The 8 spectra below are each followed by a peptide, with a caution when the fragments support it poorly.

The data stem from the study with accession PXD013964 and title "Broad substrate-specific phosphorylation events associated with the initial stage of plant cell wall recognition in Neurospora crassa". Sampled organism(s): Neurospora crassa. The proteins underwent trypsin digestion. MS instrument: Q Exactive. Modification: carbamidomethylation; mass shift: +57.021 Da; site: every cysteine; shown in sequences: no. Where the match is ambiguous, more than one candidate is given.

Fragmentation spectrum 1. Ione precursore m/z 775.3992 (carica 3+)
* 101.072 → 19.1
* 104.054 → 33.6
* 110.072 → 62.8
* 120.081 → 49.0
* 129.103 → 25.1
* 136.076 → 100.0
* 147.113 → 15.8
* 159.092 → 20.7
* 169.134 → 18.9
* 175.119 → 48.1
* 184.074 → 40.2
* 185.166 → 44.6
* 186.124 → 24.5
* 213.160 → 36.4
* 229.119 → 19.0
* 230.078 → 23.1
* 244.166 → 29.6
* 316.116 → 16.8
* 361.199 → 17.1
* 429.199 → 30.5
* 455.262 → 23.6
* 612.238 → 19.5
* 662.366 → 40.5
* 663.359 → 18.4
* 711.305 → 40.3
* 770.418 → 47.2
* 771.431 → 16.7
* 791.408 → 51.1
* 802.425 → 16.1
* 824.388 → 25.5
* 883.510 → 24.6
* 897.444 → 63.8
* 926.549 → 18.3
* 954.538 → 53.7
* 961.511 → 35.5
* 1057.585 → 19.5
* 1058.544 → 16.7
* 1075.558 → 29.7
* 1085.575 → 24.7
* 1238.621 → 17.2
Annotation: 175.119: y1 | 361.199: y2 | 662.366: y5 | 791.408: y6 | 961.511: y8 | 1075.558: y9 | 1238.621: y10 | 770.418: b7 | 883.510: b8 | 954.538: b9 | 1085.575: b10 | 926.549: a9 | 1057.585: a10 | 104.054: imm(M) | 136.076: imm(Y) | 159.092: imm(W)
Call: TVRNEGLLAMYNGLESTLWR as its M+1 isotope, probability 99%
Cleavages seen: 10 of 19; Residues the ladder does not order: T1-L7, G13-L14, S16-L18

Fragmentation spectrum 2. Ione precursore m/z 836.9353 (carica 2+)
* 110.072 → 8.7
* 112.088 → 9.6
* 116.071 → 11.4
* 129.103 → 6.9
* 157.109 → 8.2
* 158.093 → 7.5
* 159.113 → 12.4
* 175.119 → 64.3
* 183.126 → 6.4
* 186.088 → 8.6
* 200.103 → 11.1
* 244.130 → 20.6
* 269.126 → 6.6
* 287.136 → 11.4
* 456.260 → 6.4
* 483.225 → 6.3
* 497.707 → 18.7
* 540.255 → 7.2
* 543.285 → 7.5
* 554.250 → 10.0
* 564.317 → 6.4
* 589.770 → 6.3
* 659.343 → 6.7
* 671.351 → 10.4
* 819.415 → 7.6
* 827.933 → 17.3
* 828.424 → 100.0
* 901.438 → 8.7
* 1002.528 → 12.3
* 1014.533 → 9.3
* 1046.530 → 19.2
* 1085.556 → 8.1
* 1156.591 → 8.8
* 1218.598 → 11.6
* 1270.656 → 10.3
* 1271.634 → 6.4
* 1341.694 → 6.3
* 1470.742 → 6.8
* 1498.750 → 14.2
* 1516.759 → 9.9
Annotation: 175.119: y1 | 659.343: y6 | 1002.528: y9 | 1218.598: y11 | 1516.759: y14 | 671.351: b6 | 901.438: b8 | 1014.533: b9 | 1085.556: b10 | 543.285: b10^2 | 1156.591: b11 | 1270.656: b12 | 1498.750: b14 | 157.109: y1-H2O | 158.093: y1-NH3 | 287.136: y2-NH3 | 827.933: parent-H2O^2 | 828.424: parent-NH3^2 | 186.088: internal AN | 112.088: imm(R-NH3)
Call: RANLSEE[Methyl]SLAANVER, probability 85%; or something else, probability 15%
Cleavages seen: 9 of 14; Residues the ladder does not order: A2-L4, S5-E6, E7-S8, V13-E14

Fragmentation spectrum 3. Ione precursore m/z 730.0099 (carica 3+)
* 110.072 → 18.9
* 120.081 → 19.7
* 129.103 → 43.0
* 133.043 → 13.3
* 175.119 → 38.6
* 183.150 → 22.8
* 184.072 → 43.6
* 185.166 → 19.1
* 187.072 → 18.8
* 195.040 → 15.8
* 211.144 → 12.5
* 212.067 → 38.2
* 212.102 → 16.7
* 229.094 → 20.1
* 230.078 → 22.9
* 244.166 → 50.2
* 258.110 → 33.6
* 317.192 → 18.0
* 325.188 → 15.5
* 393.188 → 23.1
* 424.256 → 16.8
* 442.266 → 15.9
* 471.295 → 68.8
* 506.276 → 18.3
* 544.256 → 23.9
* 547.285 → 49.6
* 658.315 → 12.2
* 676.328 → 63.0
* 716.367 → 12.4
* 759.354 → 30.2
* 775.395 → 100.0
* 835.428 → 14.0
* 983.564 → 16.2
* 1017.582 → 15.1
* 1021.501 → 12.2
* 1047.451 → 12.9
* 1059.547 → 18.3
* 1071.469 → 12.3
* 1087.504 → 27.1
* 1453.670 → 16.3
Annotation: 175.119: y1 | 317.192: y3 | 547.285: y5 | 676.328: y6 | 775.395: y7 | 1059.547: y11 | 1453.670: y14 | 229.094: b2 | 658.315: y6-H2O | 212.067: b2-NH3 | 393.188: internal PTGH | 506.276: internal PTGHI | 110.072: imm(H) | 120.081: imm(F) | 133.043: imm(C(cam))
Call: NNPTGHIFSCGGGIVETEAAR as its M+1 isotope, probability 70%; or N[Deamidated]NPTGHIFSCGGGIVETEAAR, probability 10%; or NN[Deamidated]PTGHIFSCGGGIVETEAAR, probability 10%
The 1 Da shift has two readings: isotope or deamidation.

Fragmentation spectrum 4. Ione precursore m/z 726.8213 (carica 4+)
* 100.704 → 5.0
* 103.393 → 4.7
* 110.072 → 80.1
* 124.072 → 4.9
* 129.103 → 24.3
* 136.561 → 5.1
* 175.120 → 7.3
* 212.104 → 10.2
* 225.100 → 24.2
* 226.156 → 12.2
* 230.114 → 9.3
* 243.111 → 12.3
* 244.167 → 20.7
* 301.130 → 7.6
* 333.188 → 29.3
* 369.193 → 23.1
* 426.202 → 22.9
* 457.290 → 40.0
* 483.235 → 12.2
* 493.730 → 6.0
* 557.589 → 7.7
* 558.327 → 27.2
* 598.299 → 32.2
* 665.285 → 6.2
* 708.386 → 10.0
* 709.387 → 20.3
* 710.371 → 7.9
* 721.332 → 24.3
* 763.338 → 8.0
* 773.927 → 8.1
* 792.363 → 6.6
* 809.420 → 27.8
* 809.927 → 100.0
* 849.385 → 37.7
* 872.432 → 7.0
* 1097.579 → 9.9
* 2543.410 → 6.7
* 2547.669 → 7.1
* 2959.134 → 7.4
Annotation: 175.120: y1 | 333.188: y3 | 721.332: y6 | 792.363: y7 | 849.385: y8 | 493.730: y9^2 | 763.338: y14^2 | 230.114: b2 | 212.104: b2-H2O | 110.072: imm(H)
Call: TQSHQTQSQNTHSTYTSHGASWDASR as its M+1 isotope, probability 60%; or TQSHQTQSQN[Deamidated]THSTYTSHGASWDASR, probability 15%; or something else, probability 25%
The 1 Da shift has two readings: isotope or deamidation.

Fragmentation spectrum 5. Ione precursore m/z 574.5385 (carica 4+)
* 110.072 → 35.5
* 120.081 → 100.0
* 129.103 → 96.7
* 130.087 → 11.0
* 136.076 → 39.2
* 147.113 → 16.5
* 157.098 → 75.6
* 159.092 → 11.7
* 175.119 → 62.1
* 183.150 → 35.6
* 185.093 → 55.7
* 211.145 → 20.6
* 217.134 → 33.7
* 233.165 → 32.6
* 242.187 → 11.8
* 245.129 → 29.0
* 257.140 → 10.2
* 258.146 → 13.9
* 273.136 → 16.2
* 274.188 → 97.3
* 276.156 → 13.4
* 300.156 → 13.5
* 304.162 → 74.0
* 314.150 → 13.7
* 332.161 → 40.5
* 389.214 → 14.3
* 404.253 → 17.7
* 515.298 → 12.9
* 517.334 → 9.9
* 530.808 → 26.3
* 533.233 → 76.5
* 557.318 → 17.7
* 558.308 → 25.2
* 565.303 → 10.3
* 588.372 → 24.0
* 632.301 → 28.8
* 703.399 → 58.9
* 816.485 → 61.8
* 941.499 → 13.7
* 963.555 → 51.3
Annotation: 175.119: y1 | 304.162: y2 | 533.233: y5 | 632.301: y6 | 941.499: y9 | 120.081: imm(F) | 136.076: imm(Y)
Call: YEKGENDEFLKPIVVGGDER as its M+1 isotope, probability 85%; or something else, probability 15%
Cleavages seen: 5 of 19; Residues the ladder does not order: Y1-K11, P12-V14, G16-D18

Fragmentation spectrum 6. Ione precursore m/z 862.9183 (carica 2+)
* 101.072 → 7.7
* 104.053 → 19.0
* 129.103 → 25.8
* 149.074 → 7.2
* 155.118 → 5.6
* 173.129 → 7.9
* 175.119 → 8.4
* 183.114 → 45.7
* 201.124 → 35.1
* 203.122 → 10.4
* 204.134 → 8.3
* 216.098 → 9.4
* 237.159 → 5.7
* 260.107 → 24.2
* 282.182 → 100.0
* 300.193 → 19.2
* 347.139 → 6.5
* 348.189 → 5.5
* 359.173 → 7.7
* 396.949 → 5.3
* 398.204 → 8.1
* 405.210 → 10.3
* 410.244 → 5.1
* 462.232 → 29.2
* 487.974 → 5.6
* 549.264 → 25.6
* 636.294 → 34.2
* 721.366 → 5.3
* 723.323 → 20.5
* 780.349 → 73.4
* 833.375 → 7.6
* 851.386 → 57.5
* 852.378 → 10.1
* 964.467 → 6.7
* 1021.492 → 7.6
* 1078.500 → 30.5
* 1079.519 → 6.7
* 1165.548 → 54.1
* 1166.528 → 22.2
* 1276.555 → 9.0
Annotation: 204.134: y2 | 348.189: y4 | 405.210: y5 | 462.232: y6 | 549.264: y7 | 636.294: y8 | 723.323: y9 | 780.349: y10 | 851.386: y11 | 964.467: y12 | 1021.492: y13 | 1078.500: y14 | 1165.548: y15 | 201.124: b2 | 300.193: b3 | 129.103: y1-H2O | 833.375: y11-H2O | 183.114: b2-H2O | 282.182: b3-H2O | 173.129: a2 | 216.098: internal QS | 260.107: internal MQ | 347.139: internal MQS | 359.173: internal VMQ | 101.072: imm(Q) | 104.053: imm(M)
Call: VTVMQSGGLAGSSSGGGSGK as its M+1 isotope, probability 99%
Cleavages seen: 15 of 19; Residues the ladder does not order: V1-T2, M4-Q5, G17-S18, G19-K20

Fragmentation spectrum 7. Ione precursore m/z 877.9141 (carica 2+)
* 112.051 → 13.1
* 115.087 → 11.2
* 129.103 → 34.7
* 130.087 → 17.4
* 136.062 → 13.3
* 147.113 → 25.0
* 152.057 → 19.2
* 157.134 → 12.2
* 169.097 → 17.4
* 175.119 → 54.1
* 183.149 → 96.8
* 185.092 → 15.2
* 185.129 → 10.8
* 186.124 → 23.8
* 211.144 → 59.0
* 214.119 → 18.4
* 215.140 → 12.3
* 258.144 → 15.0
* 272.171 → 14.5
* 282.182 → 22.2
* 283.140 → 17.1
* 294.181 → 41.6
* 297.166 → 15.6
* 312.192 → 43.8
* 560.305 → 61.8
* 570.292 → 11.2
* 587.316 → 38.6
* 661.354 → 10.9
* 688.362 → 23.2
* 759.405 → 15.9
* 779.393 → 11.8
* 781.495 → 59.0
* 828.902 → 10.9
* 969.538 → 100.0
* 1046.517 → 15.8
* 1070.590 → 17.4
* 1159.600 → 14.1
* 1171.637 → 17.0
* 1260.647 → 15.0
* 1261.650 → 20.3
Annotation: 175.119: y1 | 587.316: y5 | 688.362: y6 | 759.405: y7 | 969.538: y9 | 1070.590: y10 | 1171.637: y11 | 570.292: y5-NH3 | 779.393: y15-H3PO4^2 | 282.182: internal PLA | 294.181: internal TPL-H2O | 312.192: internal TPL
Call: VN[Deamidated]S[Phospho]TTTTPLATPSLDR, probability 30%; or VNS[Phospho]TTTTPLATPSLDR as its M+1 isotope, probability 30%; or VNST[Phospho]TTTPLATPSLDR as its M+1 isotope, probability 15%; or VNSTT[Phospho]TTPLATPSLDR as its M+1 isotope, probability 10%

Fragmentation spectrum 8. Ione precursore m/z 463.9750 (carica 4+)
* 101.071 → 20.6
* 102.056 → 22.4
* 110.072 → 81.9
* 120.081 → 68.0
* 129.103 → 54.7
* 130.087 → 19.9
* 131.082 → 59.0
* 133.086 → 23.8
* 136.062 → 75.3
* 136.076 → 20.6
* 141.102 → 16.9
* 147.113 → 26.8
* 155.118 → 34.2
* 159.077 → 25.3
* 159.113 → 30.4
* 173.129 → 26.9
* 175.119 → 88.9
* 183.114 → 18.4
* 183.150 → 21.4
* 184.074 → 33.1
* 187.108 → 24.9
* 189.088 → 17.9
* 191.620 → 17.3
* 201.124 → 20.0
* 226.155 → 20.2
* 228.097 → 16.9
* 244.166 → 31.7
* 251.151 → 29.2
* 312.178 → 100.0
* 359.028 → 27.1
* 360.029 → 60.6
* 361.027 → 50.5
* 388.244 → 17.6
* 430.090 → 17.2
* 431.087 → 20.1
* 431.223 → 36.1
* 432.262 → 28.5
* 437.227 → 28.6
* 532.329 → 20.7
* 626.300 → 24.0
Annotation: 175.119: y1 | 312.178: y2 | 626.300: y5 | 201.124: b2 | 183.114: b2-H2O | 173.129: a2 | 101.071: imm(Q) | 102.056: imm(E) | 110.072: imm(H)
Call: LSESPVHVS[Phospho]PIQADHR as its M+1 isotope, probability 25%; or LSES[Phospho]PVHVSPIQADHR as its M+1 isotope, probability 10%; or something else, probability 65%
The fragments leave the site open.